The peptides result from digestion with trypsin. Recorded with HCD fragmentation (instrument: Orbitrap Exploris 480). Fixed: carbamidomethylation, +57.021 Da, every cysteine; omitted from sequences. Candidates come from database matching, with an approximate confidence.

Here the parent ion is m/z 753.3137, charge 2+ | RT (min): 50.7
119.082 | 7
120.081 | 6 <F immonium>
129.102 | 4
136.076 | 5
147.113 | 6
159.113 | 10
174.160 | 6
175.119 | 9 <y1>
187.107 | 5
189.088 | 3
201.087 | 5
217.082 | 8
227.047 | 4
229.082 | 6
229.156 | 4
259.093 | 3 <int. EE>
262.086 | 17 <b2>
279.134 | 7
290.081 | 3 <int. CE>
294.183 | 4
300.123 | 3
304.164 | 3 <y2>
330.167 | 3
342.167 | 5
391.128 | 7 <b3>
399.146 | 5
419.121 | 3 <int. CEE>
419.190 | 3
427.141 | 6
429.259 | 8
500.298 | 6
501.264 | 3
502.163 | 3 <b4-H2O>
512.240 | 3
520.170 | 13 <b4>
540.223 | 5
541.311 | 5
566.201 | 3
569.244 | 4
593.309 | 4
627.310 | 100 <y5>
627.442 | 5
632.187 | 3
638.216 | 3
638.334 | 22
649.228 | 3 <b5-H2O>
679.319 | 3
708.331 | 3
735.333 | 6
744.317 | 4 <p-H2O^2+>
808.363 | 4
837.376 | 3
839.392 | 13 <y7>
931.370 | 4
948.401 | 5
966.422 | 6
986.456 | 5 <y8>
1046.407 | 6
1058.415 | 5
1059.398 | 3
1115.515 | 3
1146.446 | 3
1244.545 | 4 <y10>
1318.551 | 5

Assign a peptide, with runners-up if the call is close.
TCEEFPDPPEER, probability 99%